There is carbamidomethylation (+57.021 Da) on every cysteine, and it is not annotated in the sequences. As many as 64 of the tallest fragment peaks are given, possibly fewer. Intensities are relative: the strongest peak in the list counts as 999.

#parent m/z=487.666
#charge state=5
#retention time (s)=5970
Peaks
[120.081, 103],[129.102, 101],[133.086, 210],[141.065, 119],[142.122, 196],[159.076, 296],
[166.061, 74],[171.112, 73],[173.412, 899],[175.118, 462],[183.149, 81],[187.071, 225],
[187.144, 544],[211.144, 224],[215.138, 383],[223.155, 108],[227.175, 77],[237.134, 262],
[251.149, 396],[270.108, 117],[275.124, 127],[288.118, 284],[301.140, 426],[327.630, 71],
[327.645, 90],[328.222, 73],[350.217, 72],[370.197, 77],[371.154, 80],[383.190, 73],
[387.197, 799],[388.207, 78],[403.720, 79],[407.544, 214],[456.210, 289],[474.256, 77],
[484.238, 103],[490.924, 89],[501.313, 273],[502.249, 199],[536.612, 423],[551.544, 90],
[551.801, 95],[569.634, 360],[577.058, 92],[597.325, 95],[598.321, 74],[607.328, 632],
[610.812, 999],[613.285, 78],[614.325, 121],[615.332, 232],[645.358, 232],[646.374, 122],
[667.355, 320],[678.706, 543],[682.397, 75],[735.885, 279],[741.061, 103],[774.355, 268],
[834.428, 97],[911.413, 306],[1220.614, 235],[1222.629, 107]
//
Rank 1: LTGETLIVHHIPLVHCQVPDR - 0.99
Modifications: only the fixed ones
Elemental formula: C108H176N32O30S
Calculated mass: 2433.2951 Da
Backbone bonds with an ion: 14 of 20
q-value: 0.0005
Protein match: AP-4 complex accessory subunit RUSC2 (RUSC2, Q8N2Y8)
Organism: Homo sapiens
Order taken from the database: L1-T2, G3-E4, P12-V14, Q17-V18, P19-D20
Annotated peaks: {"int. TG-H2O": 141.065, "int. TG": 159.076, "y1": 175.118, "int. IP-CO": 183.149, "int. GE": 187.071, "a2": 187.144, "int. IP": 211.144, "b2": 215.138, "int. HI-CO": 223.155, "int. LI": 227.175, "int. VH": 237.134, "int. HI": 251.149, "int. TGE-H2O": 270.108, "int. HH": 275.124, "int. TGE": 288.118, "int. TLI": 328.222, "int. IVH": 350.217, "b4-H2O": 383.190, "y3": 387.197, "int. HHI": 388.207, "y10+++": 407.544, "y7++": 456.210, "a5": 474.256, "b5-H2O": 484.238, "y12+++": 490.924, "b5": 502.249, "y13+++": 536.612, "y14+++": 569.634, "b6-H2O": 597.325, "y15+++": 607.328, "y10++": 610.812, "y5": 614.325, "b6": 615.332, "y11++": 667.355, "y17+++": 678.706, "y12++": 735.885, "y6": 774.355, "y7": 911.413, "y10": 1220.614}

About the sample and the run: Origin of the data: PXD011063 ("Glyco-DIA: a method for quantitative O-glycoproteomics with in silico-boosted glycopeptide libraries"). Taxonomy: Homo sapiens. Sample details: material: cells; extract: tryptic digest, VVA lectin enrichment (Tn glycopeptides). Digestion of the proteins employed trypsin. Run on Orbitrap Fusion, fragmented with HCD.